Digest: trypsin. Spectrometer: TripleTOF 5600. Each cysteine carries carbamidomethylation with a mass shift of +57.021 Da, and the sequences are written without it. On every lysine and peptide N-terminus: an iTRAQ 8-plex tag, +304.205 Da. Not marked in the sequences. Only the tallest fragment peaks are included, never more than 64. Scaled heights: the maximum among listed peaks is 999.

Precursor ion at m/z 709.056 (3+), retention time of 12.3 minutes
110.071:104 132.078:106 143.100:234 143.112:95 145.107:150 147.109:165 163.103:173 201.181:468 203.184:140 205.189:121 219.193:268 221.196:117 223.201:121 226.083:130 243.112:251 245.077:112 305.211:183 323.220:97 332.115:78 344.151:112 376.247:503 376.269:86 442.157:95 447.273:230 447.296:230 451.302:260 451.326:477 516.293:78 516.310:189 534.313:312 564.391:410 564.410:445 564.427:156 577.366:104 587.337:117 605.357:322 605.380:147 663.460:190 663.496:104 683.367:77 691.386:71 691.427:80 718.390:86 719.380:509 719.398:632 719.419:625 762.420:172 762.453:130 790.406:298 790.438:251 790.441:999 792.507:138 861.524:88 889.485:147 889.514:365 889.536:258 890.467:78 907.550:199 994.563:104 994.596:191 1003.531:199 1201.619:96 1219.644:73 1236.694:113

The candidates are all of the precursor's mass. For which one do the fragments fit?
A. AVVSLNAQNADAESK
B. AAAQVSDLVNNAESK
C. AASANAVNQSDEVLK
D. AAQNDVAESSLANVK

Answer: C, AASANAVNQSDEVLK.

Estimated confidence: very high
Fragment ions:
mz,ion
305.211,intact tag
376.247,b1
451.326,y1
516.310,b3-H2O
534.313,b3
564.410,y2
587.337,b4-H2O
605.357,b4
663.460,y3
719.398,b5
790.438,b6
792.507,y4
889.514,b7
889.536,y5-H2O
907.550,y5
994.563,y6
1003.531,b8
1201.619,b10-NH3
1219.644,y8-NH3
1236.694,y8